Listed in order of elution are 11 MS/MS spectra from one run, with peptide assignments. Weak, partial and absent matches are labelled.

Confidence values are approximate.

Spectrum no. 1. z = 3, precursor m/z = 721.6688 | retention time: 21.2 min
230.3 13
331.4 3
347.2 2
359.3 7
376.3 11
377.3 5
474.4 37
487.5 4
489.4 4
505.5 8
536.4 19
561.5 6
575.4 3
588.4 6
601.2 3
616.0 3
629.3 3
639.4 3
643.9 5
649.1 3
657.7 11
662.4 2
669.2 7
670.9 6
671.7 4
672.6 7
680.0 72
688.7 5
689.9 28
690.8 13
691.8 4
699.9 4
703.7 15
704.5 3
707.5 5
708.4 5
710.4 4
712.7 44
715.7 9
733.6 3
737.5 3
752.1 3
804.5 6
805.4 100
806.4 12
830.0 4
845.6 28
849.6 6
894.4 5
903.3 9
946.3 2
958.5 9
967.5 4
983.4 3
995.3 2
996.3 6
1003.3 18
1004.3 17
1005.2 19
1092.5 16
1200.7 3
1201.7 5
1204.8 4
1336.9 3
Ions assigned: y1 +K(+229.16) at 376.3; y2 +E at 505.5; y6 at 958.5; y7^2 +L at 536.4; y8 +E at 1200.7; y9^2 +G at 629.3; y10^2 +T at 680.0; y11^2 +D at 737.5; y13^2 +SE at 845.6; y14^2 +D at 903.3; b2 +(+229.16)-ED at 474.4; b3 +S at 561.5; b5 +ED at 805.4; b8 +TGE at 1092.5; b13^2 at 830.0; y2-18 at 487.5; a1 at 331.4; prec-18^3 at 715.7; b5 isotope at 806.4
Proposed sequence: (+229.16)-EDSEDTGELSESQEK(+229.16) plus a sodium ion in place of a proton (+21.982 Da), site not determined
ID confidence: strong, 90%
Organism: Mus musculus
Observed mass: 2161.985 Da

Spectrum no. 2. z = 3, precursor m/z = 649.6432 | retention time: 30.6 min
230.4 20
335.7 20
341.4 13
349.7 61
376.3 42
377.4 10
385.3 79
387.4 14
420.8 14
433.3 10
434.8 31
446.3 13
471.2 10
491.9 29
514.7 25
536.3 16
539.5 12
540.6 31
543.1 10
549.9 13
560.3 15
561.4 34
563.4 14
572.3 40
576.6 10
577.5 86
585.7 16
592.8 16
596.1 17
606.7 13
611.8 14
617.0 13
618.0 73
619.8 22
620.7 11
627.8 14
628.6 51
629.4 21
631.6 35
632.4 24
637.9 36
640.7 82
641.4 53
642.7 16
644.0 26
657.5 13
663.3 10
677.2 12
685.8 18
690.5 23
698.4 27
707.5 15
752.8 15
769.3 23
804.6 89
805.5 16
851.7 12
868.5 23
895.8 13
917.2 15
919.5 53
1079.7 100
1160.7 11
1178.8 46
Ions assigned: y5 at 577.5; y6 +L at 690.5; y7 +N at 804.6; y8 +N(+0.98) at 919.5; y9 +C(+57.02) at 1079.7; y9^2 at 540.6; y10 +V at 1178.8; b3 +(+229.16)-C(+57.02)GN at 561.4; b4 +H at 698.4; b4^2 at 349.7; b5 +A at 769.3; b5^2 at 385.3; b6 +V at 868.5; b6^2 at 434.8; b8^2 +C(+57.02)N(+0.98) at 572.3; b10^2 +NL at 685.8; b8-18^2 at 563.4; prec-18^3 at 644.0; y7 isotope at 805.5
Proposed sequence: (+229.16)-C(+57.02)GNHAVC(+57.02)N(+0.98)NLPGTFR
ID confidence: strong, 90%
Other possibilities: (+229.16)-C(+57.02)GNHAVC(+57.02)NN(+0.98)LPGTFR (very weak, 5%)
Positional isomers that this scan does not fully resolve.
Organism: Mus musculus
Observed mass: 1945.908 Da

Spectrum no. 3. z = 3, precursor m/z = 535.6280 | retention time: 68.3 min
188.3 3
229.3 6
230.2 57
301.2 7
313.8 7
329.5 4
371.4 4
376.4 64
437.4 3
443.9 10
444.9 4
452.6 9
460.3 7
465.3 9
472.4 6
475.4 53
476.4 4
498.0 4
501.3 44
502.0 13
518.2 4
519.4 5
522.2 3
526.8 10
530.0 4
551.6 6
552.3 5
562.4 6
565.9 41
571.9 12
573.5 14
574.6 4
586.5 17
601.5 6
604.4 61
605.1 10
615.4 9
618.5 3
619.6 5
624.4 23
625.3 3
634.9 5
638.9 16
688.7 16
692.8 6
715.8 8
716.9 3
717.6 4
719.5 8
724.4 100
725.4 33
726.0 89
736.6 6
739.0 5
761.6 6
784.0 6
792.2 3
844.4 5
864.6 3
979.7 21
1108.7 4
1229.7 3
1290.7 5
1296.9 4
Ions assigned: y1 +K(+229.16) at 376.4; y2 +V at 475.4; y3 +E at 604.4; y4^2 +D(+21.98) at 371.4; y8^2 at 638.9; b1 +(+229.16)-V at 329.5; b2 +M at 460.3; b4 +IY at 736.6; b5 +Q at 864.6; b6^2 +D(+21.98) at 501.3; b7^2 +E at 565.9; b8 +V at 1229.7; b8^2 at 615.4; y3-18 at 586.5; b3 or y7^2 at 573.5; y2 isotope at 476.4
Proposed sequence: (+229.16)-VMIYQDEVK(+229.16), carrying a sodium ion in place of a proton (+21.982 Da) at an undetermined site
ID confidence: strong, 90%
Organism: Mus musculus
Observed mass: 1603.862 Da

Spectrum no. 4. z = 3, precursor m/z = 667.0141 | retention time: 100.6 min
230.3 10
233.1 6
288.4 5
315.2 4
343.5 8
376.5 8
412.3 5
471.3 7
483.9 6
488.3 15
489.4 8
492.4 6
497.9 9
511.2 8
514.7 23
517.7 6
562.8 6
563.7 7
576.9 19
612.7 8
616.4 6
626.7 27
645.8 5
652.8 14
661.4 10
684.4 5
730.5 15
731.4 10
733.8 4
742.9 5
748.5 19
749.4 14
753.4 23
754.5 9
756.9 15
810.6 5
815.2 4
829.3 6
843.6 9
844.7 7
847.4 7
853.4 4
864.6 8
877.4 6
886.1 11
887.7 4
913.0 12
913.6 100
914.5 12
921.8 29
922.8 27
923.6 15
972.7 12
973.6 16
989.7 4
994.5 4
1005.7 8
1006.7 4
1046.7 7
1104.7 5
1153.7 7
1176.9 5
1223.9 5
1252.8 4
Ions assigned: y4 at 488.3; y6 +PY at 748.5; y7 +V at 847.4; y9 +SA at 1005.7; b1 +(+229.16)-L at 343.5; b4 +SSV at 616.4; b5 +N at 730.5; b6 +L at 843.6; b7 +E(+21.98) at 994.5; b7^2 at 497.9; b9^2 +SA at 576.9; b15^2 at 913.0; y4-17 at 471.3; b2-18 at 412.3; b10^2 or y11-18^2 at 626.7; prec-18^3 at 661.4; y9 isotope at 1006.7
Proposed sequence: (+229.16)-LSSVNLESAVPYPTDR, carrying a sodium ion in place of a proton (+21.982 Da) at an undetermined site
ID confidence: strong, 90%
Organism: Mus musculus
Observed mass: 1998.020 Da

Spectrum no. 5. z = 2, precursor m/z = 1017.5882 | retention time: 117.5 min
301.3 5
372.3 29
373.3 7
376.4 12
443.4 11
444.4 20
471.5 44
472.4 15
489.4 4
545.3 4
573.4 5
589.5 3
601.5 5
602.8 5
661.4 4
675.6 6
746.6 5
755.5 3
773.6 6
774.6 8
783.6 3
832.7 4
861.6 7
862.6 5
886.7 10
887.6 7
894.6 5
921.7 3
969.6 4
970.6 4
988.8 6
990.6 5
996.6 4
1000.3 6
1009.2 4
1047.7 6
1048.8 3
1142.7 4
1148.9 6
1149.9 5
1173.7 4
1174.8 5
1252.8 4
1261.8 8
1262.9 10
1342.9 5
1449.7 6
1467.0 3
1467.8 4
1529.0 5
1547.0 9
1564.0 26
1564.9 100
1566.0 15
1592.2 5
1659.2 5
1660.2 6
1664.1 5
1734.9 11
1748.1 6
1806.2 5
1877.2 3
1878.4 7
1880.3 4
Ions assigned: y1 +K(+229.16) at 376.4; y2 +I at 489.4; y4 +SV at 675.6; y5 +V at 774.6; y6 +S at 861.6; y8 +GE at 1047.7; y9 +T at 1148.9; y10 +L at 1261.8; b2 +(+229.16)-VD at 444.4; b3 +Q(+0.98) at 573.4; b5 +SI at 773.6; b6 +L at 886.7; b9 +TGE at 1173.7; y2-18 at 471.5; b5-18 at 755.5; b7-18 at 969.6; b11-17 at 1342.9; b13-17 at 1529.0; a1 at 301.3; y6 isotope at 862.6; b6 isotope at 887.6; y8 isotope at 1048.8; y9 isotope at 1149.9
Proposed sequence: (+229.16)-VDQ(+0.98)SILTGESVSVIK(+229.16)
ID confidence: very strong, 98%
Observed mass: 2033.162 Da

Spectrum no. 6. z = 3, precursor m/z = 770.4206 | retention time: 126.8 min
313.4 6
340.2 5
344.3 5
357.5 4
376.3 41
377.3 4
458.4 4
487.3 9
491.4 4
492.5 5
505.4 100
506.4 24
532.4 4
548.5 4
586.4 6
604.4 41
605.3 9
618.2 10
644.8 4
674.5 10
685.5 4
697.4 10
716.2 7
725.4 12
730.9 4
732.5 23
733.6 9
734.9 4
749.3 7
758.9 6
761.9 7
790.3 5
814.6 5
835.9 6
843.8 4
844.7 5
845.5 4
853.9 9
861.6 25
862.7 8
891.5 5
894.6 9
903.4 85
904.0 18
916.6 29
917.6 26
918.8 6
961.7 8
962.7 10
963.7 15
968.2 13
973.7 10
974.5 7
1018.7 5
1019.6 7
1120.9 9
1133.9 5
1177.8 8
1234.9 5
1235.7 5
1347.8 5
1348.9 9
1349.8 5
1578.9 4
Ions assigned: y1 +K(+229.16) at 376.3; y2 +E at 505.4; y3 +V at 604.4; y4 +Q at 732.5; y5 +Q(+0.98) at 861.6; y6 +T at 962.7; y11^2 at 697.4; b1 +(+229.16)-N at 344.3; b2 +F at 491.4; b3 +G at 548.5; b7 at 916.6; b8 +G at 973.7; b10 +FG at 1177.8; b11 +G at 1234.9; b11^2 at 618.2; b12 +L at 1347.8; b12^2 at 674.5; b13^2 +T at 725.4; b16^2 +Q(+0.98)QV at 903.4; b13-18^2 at 716.2; y2-18 or b8^2 at 487.3; y1 isotope at 377.3; y2 isotope at 506.4; y3 isotope at 605.3; y4 isotope at 733.6; y5 isotope at 862.7; b8 isotope at 974.5
Proposed sequence: (+229.16)-NFGPTGIGFGGLTQ(+0.98)QVEK(+229.16)
ID confidence: moderate, 65%
Other possibilities: (+229.16)-NFGPTGIGFGGLTQQ(+0.98)VEK(+229.16) (very weak, 35%)
Positional isomers that this scan does not fully resolve.
Organism: Mus musculus
Observed mass: 2308.240 Da

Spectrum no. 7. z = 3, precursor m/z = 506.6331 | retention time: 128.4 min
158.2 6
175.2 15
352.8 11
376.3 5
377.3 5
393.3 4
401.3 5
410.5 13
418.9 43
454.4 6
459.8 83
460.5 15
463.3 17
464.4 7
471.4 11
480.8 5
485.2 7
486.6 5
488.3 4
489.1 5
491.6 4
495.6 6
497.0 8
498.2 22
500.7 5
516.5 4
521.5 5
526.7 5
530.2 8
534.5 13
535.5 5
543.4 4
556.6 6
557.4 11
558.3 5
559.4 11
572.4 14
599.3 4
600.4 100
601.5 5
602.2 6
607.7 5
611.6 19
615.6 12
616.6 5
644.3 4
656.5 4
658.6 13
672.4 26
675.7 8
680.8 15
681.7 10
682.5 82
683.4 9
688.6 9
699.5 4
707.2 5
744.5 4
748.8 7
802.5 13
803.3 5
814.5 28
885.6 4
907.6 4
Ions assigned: nothing assigned
Proposed sequence: unknown
Observed mass: 1516.877 Da

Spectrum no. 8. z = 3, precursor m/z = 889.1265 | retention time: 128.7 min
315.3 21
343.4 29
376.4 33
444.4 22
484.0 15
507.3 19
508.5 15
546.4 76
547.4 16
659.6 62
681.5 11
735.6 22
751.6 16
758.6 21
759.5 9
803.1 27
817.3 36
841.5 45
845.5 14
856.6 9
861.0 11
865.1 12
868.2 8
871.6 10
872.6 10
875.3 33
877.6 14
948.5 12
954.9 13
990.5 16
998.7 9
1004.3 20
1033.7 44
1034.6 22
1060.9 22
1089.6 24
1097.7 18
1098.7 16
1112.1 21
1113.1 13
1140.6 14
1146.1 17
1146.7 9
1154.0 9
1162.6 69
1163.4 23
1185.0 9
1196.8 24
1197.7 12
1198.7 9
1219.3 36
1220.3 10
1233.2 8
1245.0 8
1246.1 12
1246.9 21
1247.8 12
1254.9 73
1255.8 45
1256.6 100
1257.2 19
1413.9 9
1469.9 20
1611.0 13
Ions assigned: y1 +K(+229.16) at 376.4; y3 +GL at 546.4; y4 +L at 659.6; y5 +V at 758.6; y8 +GSM at 1033.7; y12 at 1469.9; y12^2 at 735.6; y20^2 at 1162.6; b1 +(+229.16)-L at 343.4; b2 +T at 444.4; b5 +GSY at 751.6; b7^2 +NT at 484.0; b8 +M at 1097.7; b9 +V at 1196.8; b13^2 at 817.3; b14^2 +G at 845.5; b17^2 +SMV at 1004.3; b18^2 +L at 1060.9; y6-18 at 871.6; y14-18^2 at 841.5; b7-18 at 948.5; a1 at 315.3; y3 isotope at 547.4; y5 isotope at 759.5; y8 isotope at 1034.6; b9 isotope at 1197.7
Proposed sequence: (+229.16)-LTGSYNTMVGNNEGSMVLGLK(+229.16) with a sodium ion in place of a proton (+21.982 Da) (unlocalised)
ID confidence: strong, 90%
Organism: Mus musculus
Observed mass: 2664.358 Da

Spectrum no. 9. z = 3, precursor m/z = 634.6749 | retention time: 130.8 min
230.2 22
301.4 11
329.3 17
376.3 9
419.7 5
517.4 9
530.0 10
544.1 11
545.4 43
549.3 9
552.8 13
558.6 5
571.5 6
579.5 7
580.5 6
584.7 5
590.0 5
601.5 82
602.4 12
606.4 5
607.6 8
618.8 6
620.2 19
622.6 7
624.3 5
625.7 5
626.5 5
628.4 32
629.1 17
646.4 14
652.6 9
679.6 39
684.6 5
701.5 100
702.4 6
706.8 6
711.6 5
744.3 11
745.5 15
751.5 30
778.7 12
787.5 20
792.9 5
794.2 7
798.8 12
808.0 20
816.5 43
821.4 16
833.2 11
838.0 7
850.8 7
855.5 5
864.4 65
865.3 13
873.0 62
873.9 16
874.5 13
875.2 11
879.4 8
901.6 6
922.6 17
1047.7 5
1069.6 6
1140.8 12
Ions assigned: y5 at 602.4; y6 +V at 701.5; y7^2 +D(+21.98) at 419.7; y9^2 +FT at 544.1; y10^2 +A at 579.5; y12^2 +TV at 679.6; y13^2 +E at 744.3; y14^2 +S at 787.5; b1 +(+229.16)-V at 329.3; b3 +SE at 545.4; b4 +T at 646.4; b5 +V at 745.5; b6 +A at 816.5; b9^2 +FTD(+21.98) at 601.5; b12^2 +VNS at 751.5; b13^2 +I at 808.0; b14^2 +L at 864.4; y7-17 at 821.4; y9-17 at 1069.6; y14-18^2 at 778.7; b14-18^2 at 855.5; a3 at 517.4; y6 isotope at 702.4
Proposed sequence: (+229.16)-VSETVAFTDVNSILR + a sodium ion in place of a proton (+21.982 Da) (site open)
ID confidence: strong, 90%
Organism: Mus musculus
Observed mass: 1901.003 Da

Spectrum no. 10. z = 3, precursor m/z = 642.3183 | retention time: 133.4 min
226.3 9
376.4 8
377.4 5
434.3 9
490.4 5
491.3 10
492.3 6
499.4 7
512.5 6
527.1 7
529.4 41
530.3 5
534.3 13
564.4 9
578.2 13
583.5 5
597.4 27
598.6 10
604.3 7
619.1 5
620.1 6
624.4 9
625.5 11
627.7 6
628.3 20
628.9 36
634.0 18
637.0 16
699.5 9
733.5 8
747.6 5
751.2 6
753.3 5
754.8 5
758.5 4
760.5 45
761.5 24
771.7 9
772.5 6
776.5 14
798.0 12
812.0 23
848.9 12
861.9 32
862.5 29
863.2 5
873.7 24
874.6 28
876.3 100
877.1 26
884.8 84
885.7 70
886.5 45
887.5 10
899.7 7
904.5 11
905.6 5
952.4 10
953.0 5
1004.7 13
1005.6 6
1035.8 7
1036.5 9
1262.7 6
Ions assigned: y4 at 529.4; y8^2 at 527.1; y9^2 +L at 583.5; b2 +(+229.16)-GF at 434.3; b3 +Y at 597.4; b4 +Y at 760.5; b5 +L at 873.7; b6 +M at 1004.7; b10^2 at 747.6; b12^2 +QE at 876.3; y5-18 at 624.4; y6-17 at 776.5; y7-17 at 904.5; y4 isotope at 530.3; b3 isotope at 598.6; b4 isotope at 761.5; y7-17 isotope at 905.6; b6 isotope at 1005.6
Proposed sequence: (+229.16)-GFYYLMQELPQER + a sodium ion in place of a proton (+21.982 Da) (site open)
ID confidence: strong, 90%
Organism: Mus musculus
Observed mass: 1923.933 Da

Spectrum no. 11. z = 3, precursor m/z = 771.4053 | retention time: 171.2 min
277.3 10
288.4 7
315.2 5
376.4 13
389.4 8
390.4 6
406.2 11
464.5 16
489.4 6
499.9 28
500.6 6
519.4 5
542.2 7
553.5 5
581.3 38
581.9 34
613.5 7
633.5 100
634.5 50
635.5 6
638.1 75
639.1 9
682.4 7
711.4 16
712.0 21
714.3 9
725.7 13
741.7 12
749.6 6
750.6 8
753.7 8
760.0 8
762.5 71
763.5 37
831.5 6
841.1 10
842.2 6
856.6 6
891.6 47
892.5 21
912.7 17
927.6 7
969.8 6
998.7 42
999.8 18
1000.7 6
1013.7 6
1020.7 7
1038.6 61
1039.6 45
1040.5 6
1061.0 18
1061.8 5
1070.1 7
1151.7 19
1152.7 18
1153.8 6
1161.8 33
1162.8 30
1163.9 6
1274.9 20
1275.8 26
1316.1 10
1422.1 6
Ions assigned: y2 +IR at 288.4; y3 +T at 389.4; y5 +PF at 633.5; y6 +E at 762.5; y7 +E at 891.6; y8 +F at 1038.6; y9 +I at 1151.7; b5 at 613.5; b7 +GA at 741.7; b8 +D at 856.6; b9 +A at 927.6; b9^2 at 464.5; b10 +A at 998.7; b10^2 at 499.9; b11 +Y at 1161.8; b11^2 at 581.3; b12 +I at 1274.9; b12^2 at 638.1; b13^2 +F at 711.4; y4-17 at 519.4; y8-18 at 1020.7; y17-18^2 at 912.7; y5 isotope at 634.5; y6 isotope at 763.5; y7 isotope at 892.5; b10 isotope at 999.8; y8 isotope at 1039.6; b11 isotope at 1162.8
Proposed sequence: (+229.16)-AGLAAGADAAYIFEEPFTIR
ID confidence: very strong, 99%
Organism: Mus musculus
Observed mass: 2311.194 Da

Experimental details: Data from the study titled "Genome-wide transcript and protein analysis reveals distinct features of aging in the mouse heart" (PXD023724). Sample species: Mus musculus. Conditions of this sample: strain: Diversity Outbred; material: heart; mixed in run: 10 mice of ages 6, 12 and 18 months, both sexes. The digesting enzyme was trypsin. These are CID spectra acquired on Orbitrap Fusion. Fragment masses are of low resolution, good to about 0.5 m/z.